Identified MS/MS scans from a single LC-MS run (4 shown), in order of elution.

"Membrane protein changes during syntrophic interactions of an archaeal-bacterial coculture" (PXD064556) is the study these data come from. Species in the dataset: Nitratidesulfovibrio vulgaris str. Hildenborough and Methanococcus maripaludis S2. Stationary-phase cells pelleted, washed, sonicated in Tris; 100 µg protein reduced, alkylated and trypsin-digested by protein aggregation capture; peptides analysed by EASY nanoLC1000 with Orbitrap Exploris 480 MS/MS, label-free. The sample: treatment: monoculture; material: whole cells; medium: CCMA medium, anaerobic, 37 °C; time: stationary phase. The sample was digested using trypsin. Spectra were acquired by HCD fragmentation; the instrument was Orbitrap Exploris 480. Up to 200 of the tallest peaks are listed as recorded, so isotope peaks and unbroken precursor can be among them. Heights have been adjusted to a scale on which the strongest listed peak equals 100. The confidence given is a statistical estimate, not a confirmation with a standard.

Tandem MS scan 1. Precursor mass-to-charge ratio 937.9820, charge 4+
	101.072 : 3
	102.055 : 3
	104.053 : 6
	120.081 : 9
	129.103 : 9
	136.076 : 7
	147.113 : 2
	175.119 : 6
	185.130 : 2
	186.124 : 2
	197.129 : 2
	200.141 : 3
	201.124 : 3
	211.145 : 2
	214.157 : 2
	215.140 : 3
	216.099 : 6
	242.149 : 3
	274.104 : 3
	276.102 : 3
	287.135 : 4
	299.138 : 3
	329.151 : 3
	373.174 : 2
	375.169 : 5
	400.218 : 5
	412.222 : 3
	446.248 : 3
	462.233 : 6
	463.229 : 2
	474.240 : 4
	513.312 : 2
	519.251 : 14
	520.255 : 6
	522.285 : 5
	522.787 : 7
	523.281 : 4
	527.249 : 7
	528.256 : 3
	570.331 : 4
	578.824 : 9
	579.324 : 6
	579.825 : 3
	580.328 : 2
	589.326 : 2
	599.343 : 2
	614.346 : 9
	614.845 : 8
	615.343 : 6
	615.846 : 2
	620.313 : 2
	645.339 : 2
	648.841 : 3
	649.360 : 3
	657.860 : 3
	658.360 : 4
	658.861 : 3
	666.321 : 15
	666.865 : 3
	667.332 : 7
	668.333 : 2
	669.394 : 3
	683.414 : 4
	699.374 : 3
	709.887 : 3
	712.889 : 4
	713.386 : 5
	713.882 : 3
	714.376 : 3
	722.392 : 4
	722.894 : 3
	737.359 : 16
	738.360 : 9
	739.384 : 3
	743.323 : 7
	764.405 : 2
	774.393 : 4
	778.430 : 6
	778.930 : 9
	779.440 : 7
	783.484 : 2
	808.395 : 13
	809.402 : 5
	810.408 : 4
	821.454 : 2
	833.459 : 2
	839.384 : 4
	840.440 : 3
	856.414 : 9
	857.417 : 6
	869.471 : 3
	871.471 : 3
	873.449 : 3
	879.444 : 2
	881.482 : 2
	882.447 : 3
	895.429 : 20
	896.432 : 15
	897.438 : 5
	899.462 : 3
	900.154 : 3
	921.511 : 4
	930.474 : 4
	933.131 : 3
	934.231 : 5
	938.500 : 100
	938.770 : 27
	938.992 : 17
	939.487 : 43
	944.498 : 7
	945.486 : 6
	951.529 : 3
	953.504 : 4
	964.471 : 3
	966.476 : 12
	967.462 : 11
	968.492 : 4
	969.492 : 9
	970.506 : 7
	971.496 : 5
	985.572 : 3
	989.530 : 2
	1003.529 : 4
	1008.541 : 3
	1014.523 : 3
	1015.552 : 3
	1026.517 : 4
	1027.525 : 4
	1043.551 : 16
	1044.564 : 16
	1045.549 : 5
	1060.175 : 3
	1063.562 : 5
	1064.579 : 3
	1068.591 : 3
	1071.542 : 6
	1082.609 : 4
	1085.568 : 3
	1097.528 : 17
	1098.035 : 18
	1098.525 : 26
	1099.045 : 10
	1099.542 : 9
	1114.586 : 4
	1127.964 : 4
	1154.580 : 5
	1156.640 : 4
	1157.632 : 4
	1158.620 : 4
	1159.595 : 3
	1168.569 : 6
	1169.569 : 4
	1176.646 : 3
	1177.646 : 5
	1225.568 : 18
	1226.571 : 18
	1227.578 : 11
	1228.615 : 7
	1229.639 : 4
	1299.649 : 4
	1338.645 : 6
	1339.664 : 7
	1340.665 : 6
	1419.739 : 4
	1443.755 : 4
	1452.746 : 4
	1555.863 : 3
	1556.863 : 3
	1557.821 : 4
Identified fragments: y(1) +R at 175.119, y(4) +SAE at 462.233, y(5) +G at 519.251, y(6) +F at 666.321, y(7) +A at 737.359, y(8) +A at 808.395, y(9) +S at 895.429, y(10) +A at 966.476, y(13) +GAM at 1225.568, y(14) +I at 1338.645, y(22)^2 at 1097.528, y(35)^3 at 1158.620, b(3) +GSM at 276.102, b(4) +V at 375.169, b(5) +V at 474.240, b(8) +GKD at 774.393, b(10) +GL at 944.498, b(11) +V at 1043.551, b(11)^2 at 522.285, b(12) +I at 1156.640, b(12)^2 at 578.824, b(13)^2 +A at 614.346, b(14)^2 +S at 657.860, b(16) +QI at 1555.863, b(16)^2 at 778.430, y(2)-17 at 287.135, b(11)-17 at 1026.517, b(15)-18^2 at 712.889, b(15)-17^2 at 713.386, a(5) at 446.248, internal-IA at 185.130, internal-GK at 186.124, internal-IP at 211.145, internal-QI-28 at 214.157, internal-SQ at 216.099, internal-QI at 242.149, internal-PSN at 299.138, internal-VGKD at 400.218, internal-IPSN at 412.222, internal-PSNLD at 527.249, imm(Q) at 101.072, imm(E) at 102.055, imm(M) at 104.053, imm(F) at 120.081, y(5) iso1 at 520.255, internal-PSNLD iso1 at 528.256, b(12)^2 iso1 at 579.324, b(12)^2 iso2 at 579.825, b(12)^2 iso3 at 580.328, b(13)^2 iso1 at 614.845, b(13)^2 iso2 at 615.343, b(13)^2 iso3 at 615.846, b(14)^2 iso1 at 658.360, b(14)^2 iso2 at 658.861, b(15)-17^2 iso1 at 713.882, y(7) iso1 at 738.360, b(16)^2 iso1 at 778.930, y(8) iso1 at 809.402, y(8) iso2 at 810.408, y(9) iso1 at 896.432, y(9) iso2 at 897.438, b(11)-17 iso1 at 1027.525, b(11) iso1 at 1044.564, y(22)^2 iso1 at 1098.035, y(13) iso1 at 1226.571, y(13) iso2 at 1227.578, b(16) iso1 at 1556.863
Proposed peptide: GSMVVGKDGLVIASQIPSNLDSELIGAMASAAFGSAER
Reliability: 99%
Could also be: none

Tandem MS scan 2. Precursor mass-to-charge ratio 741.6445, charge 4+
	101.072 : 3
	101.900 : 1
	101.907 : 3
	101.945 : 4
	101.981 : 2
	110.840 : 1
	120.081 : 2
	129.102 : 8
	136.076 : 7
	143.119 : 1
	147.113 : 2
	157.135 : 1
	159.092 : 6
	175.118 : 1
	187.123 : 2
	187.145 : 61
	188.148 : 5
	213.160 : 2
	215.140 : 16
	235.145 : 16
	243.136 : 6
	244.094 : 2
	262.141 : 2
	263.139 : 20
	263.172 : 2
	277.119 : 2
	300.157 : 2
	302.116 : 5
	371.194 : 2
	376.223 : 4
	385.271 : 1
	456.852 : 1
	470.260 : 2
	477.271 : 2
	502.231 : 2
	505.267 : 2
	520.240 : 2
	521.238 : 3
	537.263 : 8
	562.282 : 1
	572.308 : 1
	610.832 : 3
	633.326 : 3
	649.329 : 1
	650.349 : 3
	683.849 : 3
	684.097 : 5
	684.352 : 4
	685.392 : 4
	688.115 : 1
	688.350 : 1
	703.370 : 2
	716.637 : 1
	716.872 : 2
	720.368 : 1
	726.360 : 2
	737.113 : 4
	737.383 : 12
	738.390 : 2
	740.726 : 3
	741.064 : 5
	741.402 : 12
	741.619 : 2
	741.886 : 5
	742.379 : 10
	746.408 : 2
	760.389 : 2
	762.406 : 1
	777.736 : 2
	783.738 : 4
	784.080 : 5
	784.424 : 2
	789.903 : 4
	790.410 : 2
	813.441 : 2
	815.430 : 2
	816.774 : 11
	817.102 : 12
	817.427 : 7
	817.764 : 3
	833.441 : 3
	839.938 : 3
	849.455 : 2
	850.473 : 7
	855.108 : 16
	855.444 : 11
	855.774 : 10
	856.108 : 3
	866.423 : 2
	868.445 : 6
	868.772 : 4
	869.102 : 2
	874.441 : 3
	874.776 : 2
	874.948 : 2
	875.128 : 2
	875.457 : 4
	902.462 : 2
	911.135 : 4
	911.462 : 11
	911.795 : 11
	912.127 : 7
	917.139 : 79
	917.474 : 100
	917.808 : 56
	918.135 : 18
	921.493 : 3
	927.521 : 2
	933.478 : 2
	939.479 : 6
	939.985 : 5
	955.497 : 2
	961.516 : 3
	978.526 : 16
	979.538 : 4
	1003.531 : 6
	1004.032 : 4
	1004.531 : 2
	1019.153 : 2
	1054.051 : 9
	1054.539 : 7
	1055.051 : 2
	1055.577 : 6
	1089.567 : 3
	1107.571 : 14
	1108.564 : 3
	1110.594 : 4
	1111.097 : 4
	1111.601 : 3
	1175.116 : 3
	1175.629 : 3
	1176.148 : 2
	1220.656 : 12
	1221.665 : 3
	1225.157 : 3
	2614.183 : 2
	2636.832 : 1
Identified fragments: y(1) +K at 147.113, y(2) +D at 262.141, y(5) +GAM at 521.238, y(6) +K at 649.329, y(14)^2 at 789.903, y(17)^2 +EAV at 939.479, y(18)^2 +K at 1003.531, y(19)^2 +T at 1054.051, y(20)^2 +L at 1110.594, y(21)^2 +E at 1175.116, y(21)^3 at 783.738, y(22)^3 +V at 816.774, y(23)^3 +D at 855.108, y(24)^3 +W at 917.139, b(2) +TI at 215.140, y(1)-18 at 129.102, a(2) at 187.145, parent-17^4 at 737.383, internal-VL at 213.160, internal-EL at 243.136, internal-EAV at 300.157, internal-WD at 302.116, imm(W) at 159.092, a(2) iso1 at 188.148, y(21)^3 iso1 at 784.080, y(14)^2 iso1 at 790.410, y(22)^3 iso1 at 817.102, y(23)^3 iso1 at 855.444, y(23)^3 iso2 at 855.774, y(23)^3 iso3 at 856.108, y(24)^3 iso1 at 917.474, y(24)^3 iso2 at 917.808, y(24)^3 iso3 at 918.135, y(17)^2 iso1 at 939.985, y(18)^2 iso1 at 1004.032, y(18)^2 iso2 at 1004.531, y(20)^2 iso1 at 1111.097, y(20)^2 iso2 at 1111.601
Proposed peptide: TIWDVELTKEAVSEMVRDVLKGAMDK
Reliability: 90%
Could also be: none
Likely co-fragmented peptide: YVIEGALSIKDQF [z=2] - b(2) at 263.139, b(3) at 376.223, b(4) at 505.267, b(6) at 633.326, y(5) at 650.349, b(7) at 746.408, b(8) at 833.441, y(7) at 850.473, y(9) at 978.526, y(10) at 1107.571, y(11) at 1220.656

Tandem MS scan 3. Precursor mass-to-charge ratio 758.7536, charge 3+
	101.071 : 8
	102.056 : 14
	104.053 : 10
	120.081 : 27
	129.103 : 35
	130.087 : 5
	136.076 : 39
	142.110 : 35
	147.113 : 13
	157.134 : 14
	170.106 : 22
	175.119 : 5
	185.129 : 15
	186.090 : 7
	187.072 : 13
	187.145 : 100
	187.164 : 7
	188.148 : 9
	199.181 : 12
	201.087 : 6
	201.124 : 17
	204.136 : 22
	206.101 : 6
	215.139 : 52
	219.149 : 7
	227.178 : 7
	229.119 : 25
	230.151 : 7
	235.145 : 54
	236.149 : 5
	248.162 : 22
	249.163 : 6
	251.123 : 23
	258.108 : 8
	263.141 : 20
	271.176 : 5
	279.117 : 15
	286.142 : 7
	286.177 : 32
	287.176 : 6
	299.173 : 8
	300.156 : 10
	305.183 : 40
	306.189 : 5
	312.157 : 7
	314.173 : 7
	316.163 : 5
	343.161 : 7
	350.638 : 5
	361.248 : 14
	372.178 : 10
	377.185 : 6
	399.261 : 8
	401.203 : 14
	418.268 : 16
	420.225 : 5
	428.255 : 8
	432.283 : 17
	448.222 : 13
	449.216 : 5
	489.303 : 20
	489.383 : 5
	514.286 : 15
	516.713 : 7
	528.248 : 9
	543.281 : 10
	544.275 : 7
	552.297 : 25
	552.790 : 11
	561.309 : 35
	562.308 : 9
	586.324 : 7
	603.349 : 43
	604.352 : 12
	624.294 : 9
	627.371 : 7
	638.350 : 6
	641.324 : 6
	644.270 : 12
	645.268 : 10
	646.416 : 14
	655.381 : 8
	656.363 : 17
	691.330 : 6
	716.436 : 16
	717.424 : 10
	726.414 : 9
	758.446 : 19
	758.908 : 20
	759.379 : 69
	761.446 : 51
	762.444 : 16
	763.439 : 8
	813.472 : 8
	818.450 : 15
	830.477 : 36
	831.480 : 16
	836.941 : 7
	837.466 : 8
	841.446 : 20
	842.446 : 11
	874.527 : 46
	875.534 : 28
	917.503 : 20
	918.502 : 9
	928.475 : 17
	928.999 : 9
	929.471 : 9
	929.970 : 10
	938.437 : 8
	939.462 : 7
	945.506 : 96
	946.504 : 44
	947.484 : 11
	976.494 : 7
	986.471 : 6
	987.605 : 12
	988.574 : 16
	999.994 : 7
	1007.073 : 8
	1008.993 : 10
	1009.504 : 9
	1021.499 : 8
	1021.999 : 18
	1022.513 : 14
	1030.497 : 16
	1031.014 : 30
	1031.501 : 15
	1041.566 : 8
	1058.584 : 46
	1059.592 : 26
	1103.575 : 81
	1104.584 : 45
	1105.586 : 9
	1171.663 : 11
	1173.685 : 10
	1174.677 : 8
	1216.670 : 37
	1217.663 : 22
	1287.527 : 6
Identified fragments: y(1) +K at 147.113, y(2) +G at 204.136, y(3) +T at 305.183, y(4) +I at 418.268, y(5) +A at 489.303, y(6) +N at 603.349, y(7) +L at 716.436, y(8) +N at 830.477, y(9) +D at 945.506, y(10) +I at 1058.584, y(11) +I at 1171.663, b(2) +YV at 263.141, b(3) +N at 377.185, b(4) +A at 448.222, b(5) +L at 561.309, b(7) +KE at 818.450, b(8) +V at 917.503, b(10) +AD at 1103.575, b(10)^2 at 552.297, b(11) +I at 1216.670, b(17)^2 at 928.999, y(1)-18 at 129.103, y(1)-17 at 130.087, y(3)-18 at 287.176, y(4)-17^2 at 201.124, y(6)-17 at 586.324, y(9)-17 at 928.475, y(10)-17 at 1041.566, b(5)-17 at 544.275, b(10)-18^2 at 543.281, b(12)-18^2 at 656.363, a(2) at 235.145, a(4) at 420.225, internal-AL-28 at 157.134, internal-AL at 185.129, internal-NA at 186.090, internal-AD at 187.072, internal-IT-28 at 187.145, internal-II-28 at 199.181, internal-IT at 215.139, internal-II at 227.178, internal-EV at 229.119, internal-VAD at 286.142, internal-AIT at 286.177, internal-NAL at 299.173, internal-EVA at 300.156, internal-IDN at 343.161, internal-KEVA at 428.255, imm(E) at 102.056, imm(Y) at 136.076, internal-IT-28 iso1 at 188.148, a(2) iso1 at 236.149, y(3) iso1 at 306.189, b(5) iso1 at 562.308, y(6) iso1 at 604.352, y(8) iso1 at 831.480, b(8) iso1 at 918.502, y(9)-17 iso1 at 929.471, y(9) iso1 at 946.504, y(10) iso1 at 1059.592, b(10) iso1 at 1104.584, b(10) iso2 at 1105.586, b(11) iso1 at 1217.663
Proposed peptide: YVNALKEVADIIDNLNAITGK
Reliability: 99%
Could also be: none

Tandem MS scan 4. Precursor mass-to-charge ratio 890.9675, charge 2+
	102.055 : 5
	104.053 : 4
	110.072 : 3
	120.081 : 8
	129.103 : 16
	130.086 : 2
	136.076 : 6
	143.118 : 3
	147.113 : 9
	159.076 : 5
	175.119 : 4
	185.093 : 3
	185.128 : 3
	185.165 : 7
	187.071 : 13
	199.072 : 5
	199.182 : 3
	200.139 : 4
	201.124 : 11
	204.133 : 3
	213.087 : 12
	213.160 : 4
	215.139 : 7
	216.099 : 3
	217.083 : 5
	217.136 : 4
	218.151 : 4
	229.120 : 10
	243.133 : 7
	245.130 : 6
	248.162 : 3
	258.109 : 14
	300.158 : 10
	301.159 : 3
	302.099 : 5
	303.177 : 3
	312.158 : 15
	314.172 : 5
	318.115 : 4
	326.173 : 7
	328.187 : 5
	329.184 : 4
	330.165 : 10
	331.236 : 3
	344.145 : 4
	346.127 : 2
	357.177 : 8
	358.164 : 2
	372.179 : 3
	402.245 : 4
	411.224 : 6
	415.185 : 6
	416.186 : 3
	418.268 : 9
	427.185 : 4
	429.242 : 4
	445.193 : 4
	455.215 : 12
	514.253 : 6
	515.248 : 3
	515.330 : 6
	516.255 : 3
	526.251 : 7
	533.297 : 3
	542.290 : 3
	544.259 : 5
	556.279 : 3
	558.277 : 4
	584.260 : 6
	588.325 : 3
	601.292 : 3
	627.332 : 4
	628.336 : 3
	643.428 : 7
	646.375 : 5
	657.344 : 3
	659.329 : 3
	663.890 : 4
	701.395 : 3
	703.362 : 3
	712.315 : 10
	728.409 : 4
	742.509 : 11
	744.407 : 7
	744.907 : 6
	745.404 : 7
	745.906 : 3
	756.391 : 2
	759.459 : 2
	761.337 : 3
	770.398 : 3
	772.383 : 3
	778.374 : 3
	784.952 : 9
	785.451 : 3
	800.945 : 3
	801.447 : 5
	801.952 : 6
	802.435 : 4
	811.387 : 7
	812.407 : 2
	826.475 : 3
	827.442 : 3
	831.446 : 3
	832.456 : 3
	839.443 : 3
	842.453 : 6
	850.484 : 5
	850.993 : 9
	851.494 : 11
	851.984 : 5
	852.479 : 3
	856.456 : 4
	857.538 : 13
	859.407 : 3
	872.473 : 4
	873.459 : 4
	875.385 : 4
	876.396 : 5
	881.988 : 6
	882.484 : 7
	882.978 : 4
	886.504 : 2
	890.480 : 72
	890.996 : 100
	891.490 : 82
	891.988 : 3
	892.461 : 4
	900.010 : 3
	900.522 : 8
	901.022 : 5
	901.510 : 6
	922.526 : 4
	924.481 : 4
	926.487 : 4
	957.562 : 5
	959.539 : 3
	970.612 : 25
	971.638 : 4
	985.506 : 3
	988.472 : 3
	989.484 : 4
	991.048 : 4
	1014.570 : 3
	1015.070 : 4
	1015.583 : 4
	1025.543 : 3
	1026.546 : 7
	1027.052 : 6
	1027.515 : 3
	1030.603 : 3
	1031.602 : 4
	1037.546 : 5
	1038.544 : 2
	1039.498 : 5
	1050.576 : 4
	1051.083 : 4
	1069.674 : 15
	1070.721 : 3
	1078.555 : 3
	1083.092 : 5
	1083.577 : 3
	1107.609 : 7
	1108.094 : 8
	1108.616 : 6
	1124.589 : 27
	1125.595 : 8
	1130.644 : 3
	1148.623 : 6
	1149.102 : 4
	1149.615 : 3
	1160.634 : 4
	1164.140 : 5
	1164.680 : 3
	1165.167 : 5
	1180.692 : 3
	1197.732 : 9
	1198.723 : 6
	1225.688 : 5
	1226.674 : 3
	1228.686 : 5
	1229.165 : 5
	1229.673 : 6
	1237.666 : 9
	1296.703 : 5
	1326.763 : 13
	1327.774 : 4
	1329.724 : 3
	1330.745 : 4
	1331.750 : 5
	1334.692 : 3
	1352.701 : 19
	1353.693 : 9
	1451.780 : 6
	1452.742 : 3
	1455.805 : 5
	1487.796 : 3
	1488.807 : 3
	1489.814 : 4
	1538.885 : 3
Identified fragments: y(1) +K at 147.113, y(2) +T at 248.162, y(4) +AV at 418.268, y(5) +D at 533.297, y(6) +L at 646.375, y(7) +I at 759.459, y(8) +Y at 922.526, y(9) +D at 1037.546, y(10) +S at 1124.589, y(11) +I at 1237.666, y(12) +D at 1352.701, y(13) +V at 1451.780, b(2) +ES at 217.083, b(3) +L at 330.165, b(4) +V at 429.242, b(5) +D at 544.259, b(6) +I at 657.344, b(8) +SD at 859.407, y(1)-18 at 129.103, y(1)-17 at 130.086, y(12)-18 at 1334.692, b(2)-18 at 199.072, b(3)-18 at 312.158, b(4)-18 at 411.224, b(5)-18 at 526.251, a(1) at 102.055, internal-LDA at 300.158, internal-LVD at 328.187, imm(Y) at 136.076, internal-LDA iso1 at 301.159, y(9) iso1 at 1038.544, y(10) iso1 at 1125.595, y(12) iso1 at 1353.693
Proposed peptide: ESLVDISDYILDAVTK
Reliability: 99%
Could also be: none